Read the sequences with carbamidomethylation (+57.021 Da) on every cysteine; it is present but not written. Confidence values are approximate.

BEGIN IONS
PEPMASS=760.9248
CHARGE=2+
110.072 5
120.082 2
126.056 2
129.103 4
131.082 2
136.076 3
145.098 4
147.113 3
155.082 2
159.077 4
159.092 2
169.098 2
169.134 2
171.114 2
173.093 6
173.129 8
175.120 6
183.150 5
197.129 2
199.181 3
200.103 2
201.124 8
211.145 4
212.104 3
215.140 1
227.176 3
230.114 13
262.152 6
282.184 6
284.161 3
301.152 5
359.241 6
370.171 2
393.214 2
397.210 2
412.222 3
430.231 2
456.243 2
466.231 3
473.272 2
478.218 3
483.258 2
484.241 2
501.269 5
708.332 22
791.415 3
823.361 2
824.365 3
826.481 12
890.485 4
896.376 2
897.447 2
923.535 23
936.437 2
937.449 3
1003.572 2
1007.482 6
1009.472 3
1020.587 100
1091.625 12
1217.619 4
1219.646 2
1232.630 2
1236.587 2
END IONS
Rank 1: SITQAPPPAALDALR (confidence 0.99)
Chemical formula: C67H113N19O21 | Error: -0.5 ppm | Matched intensity: 61% | Backbone bonds with an ion: 7 of 14 | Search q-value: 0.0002 | Protein: HTH-type transcriptional regulator CdhR (cdhR9, A0ABY3Z817) | Location: 113-127 | Neutral mass: 1519.835 Da | Order taken from the database: S1-I2, T3-Q4, P8-D12, A13-L14
Identified fragments: 169.098 = int. AP; 173.129 = a2; 175.120 = y1; 197.129 = int. IT-H2O; 200.103 = int. QA; 201.124 = b2; 212.104 = int. TQ-H2O; 215.140 = int. IT; 230.114 = int. TQ; 284.161 = b3-H2O; 301.152 = int. TQA; 359.241 = y3; 412.222 = b4-H2O; 430.231 = b4; 473.272 = a5; 483.258 = b5-H2O; 484.241 = b5-NH3; 501.269 = b5; 826.481 = y8; 923.535 = y9; 1020.587 = y10; 1091.625 = y11

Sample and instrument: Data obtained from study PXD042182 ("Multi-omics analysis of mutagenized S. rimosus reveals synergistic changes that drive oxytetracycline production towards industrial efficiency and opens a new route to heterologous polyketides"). The sample was obtained from Streptomyces rimosus subsp. rimosus. Conditions of this sample: material: cells. Proteolysis was carried out with trypsin. Spectrometer: Q Exactive HF. Processing: isotope clusters collapsed and converted to charge 1; other peaks left as measured.